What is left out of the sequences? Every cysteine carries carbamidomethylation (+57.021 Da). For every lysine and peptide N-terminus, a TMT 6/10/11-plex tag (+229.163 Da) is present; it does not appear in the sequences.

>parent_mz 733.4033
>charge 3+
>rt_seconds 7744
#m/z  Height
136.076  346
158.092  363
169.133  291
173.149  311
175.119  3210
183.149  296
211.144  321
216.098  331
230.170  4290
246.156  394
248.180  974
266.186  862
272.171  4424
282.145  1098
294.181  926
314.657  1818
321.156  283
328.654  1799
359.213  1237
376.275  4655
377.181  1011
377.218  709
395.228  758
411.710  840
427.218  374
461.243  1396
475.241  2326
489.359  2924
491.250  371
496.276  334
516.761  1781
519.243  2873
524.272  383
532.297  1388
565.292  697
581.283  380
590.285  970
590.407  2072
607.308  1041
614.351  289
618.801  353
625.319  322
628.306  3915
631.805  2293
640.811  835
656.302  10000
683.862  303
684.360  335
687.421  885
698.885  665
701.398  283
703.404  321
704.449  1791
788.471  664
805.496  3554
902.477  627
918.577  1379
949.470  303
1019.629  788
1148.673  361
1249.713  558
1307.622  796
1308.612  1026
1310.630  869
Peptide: ECHPPVTETLTNTLK 99%
Mass error: +2.8 ppm | Cleavages seen: 13 of 14 | Protein match: Nesprin-1 (SYNE1, Q8NF91) | Location: 7200-7214
Peak annotations: 376.275 y1 | 489.359 y2 | 590.407 y3 | 704.449 y4 | 805.496 y5 | 918.577 y6 | 1019.629 y7 | 1148.673 y8 | 1249.713 y9 | 359.213 b1 | 519.243 b2 | 656.302 b3 | 328.654 b3 2+ | 377.181 b4 2+ | 949.470 b6 | 475.241 b6 2+ | 590.285 b8 2+ | 640.811 b9 2+ | 687.421 y4-NH3 | 788.471 y5-NH3 | 516.761 b7-H2O 2+ | 581.283 b8-H2O 2+ | 631.805 b9-H2O 2+ | 491.250 a2 | 628.306 a3 | 216.098 int. TN | 294.181 int. PPV | 395.228 int. PPVT | 427.218 int. PVTE | 524.272 int. PPVTE | 625.319 int. PPVTET | 230.170 cleaved tag

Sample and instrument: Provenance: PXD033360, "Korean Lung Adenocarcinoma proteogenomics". The biological material was derived from Homo sapiens. The sample: material: lung tissue; clinical group: never-smoker lung adenocarcinoma without EGFR or ALK alteration; extract: tryptic peptides, high-pH reversed-phase fraction, global proteome; fraction: 12. Digestion of the proteins employed trypsin. Fragmentation: HCD; instrument: Q Exactive.